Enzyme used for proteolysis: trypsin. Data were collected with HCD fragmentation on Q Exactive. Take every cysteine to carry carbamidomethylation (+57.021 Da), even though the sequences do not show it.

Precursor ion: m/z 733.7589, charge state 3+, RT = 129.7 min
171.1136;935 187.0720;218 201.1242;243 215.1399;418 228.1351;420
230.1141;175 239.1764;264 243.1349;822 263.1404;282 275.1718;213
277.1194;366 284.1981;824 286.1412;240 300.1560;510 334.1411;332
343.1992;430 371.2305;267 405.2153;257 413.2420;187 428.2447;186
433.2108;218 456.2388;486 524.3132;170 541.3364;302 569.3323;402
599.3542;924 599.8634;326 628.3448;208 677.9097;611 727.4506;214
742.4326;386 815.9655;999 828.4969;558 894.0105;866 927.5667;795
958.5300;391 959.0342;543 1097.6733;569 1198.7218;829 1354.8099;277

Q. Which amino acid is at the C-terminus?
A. K (lysine).

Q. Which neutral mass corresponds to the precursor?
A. Taking the proton mass 1.00728 off the m/z and then multiplying by 3 gives 2198.255 Da.

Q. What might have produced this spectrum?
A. GLLEGVFEGVTGIVTKPVQGAK (high, 99%)

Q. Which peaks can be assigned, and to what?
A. 171.1136 is b2, 187.0720 is int. EG, 201.1242 is y2-NH3, 215.1399 is int. LE-CO, 228.1351 is int. VQ, 243.1349 is int. LE, 275.1718 is y3, 277.1194 is int. FE, 284.1981 is b3, 286.1412 is int. EGV, 300.1560 is int. LEG, 334.1411 is int. FEG, 371.2305 is int. VTGI, 413.2420 is b4, 433.2108 is int. EGVF, 541.3364 is a6, 569.3323 is b6, 599.3542 is y6, 599.8634 is y12 2+, 677.9097 is y14 2+, 727.4506 is y7, 742.4326 is y15 2+, 815.9655 is y16 2+, 828.4969 is y8, 894.0105 is y18 2+, 927.5667 is y9, 958.5300 is y19 2+, 959.0342 is y19 2+ M+1, 1097.6733 is y11, 1198.7218 is y12, 1354.8099 is y14